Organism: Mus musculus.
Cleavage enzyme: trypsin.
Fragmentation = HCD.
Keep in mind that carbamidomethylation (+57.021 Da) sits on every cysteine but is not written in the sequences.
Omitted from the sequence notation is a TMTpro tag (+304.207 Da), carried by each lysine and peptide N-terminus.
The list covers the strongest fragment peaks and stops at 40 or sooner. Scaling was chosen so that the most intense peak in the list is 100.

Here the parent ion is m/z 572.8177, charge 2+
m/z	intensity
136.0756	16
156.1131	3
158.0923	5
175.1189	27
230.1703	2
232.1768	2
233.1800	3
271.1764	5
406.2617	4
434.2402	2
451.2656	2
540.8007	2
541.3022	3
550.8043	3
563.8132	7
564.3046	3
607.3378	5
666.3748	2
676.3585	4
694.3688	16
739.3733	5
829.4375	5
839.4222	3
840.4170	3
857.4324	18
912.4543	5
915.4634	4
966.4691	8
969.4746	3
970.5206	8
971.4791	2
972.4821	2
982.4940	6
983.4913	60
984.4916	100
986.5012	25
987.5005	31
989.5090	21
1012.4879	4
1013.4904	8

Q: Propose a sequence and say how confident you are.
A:
#1 TSNSYLR (prob. 0.98)

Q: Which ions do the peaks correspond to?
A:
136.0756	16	immonium Y
156.1131	3	unknown
158.0923	5	y1-NH3+
175.1189	27	y1+
230.1703	2	unknown
232.1768	2	unknown
233.1800	3	unknown
271.1764	5	y2-NH3+
406.2617	4	b1+
434.2402	2	y3-NH3+
451.2656	2	y3+
540.8007	2	unknown
541.3022	3	unknown
550.8043	3	unknown
563.8132	7	prec-H2O++
564.3046	3	prec-NH3++
607.3378	5	b3+
666.3748	2	a4+
676.3585	4	b4-H2O+
694.3688	16	b4+
739.3733	5	y6+
829.4375	5	a5+
839.4222	3	b5-H2O+
840.4170	3	unknown
857.4324	18	b5+
912.4543	5	unknown
915.4634	4	unknown
966.4691	8	unknown
969.4746	3	unknown
970.5206	8	b6+
971.4791	2	unknown
972.4821	2	unknown
982.4940	6	unknown
983.4913	60	unknown
984.4916	100	unknown
986.5012	25	unknown
987.5005	31	unknown
989.5090	21	unknown
1012.4879	4	unknown
1013.4904	8	unknown

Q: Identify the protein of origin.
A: AP-1 complex subunit gamma-1 (Ap1g1, P22892), residues 148 to 154.

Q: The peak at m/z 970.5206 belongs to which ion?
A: m/z 970.5206 is due to b6+, that is, the first 6 residues (TSNSYL), charge 1+.

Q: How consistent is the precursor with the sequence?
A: The calculated m/z is 572.8177, so the error is 0.0 ppm.